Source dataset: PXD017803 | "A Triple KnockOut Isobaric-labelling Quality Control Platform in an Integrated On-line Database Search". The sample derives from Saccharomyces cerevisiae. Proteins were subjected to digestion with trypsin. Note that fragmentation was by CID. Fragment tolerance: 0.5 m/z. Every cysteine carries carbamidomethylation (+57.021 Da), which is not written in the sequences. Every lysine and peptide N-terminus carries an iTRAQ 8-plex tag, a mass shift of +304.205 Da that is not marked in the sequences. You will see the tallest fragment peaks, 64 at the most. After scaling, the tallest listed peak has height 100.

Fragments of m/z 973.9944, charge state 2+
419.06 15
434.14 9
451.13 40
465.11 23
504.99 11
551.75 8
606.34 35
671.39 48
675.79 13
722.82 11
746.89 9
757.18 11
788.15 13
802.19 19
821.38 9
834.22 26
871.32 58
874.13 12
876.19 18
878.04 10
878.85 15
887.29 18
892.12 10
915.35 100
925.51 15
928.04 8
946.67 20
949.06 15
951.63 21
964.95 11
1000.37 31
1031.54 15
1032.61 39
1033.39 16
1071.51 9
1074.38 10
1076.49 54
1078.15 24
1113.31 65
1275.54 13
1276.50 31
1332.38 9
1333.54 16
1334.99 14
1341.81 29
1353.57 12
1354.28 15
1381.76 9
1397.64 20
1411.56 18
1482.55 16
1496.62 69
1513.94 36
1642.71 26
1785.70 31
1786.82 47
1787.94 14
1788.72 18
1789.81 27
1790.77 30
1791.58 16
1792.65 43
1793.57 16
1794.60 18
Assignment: CAGYDELYGYK
Conf.: 0.99
Elemental formula: C74[13C]14H131N19[15N]2O26S
Monoisotopic mass: 1945.9705 Da
Precursor mass error: +1.9 ppm
Explained intensity: 33%
Backbone bonds with an ion: 8 of 10
Protein match: Phosphatidylinositol transfer protein SFH5 (SFH5, P47008)
Taxon: Saccharomyces cerevisiae
What each peak is:
1496.62	b10
1113.31	b7
871.32	b5
1076.49	y6
671.39	y3
451.13	y1
1000.37	b6
1276.50	b8
465.11	b1
1411.56	y9
1482.55	y10
1333.54	b9
964.95	parent-H2O^2
434.14	y1-NH3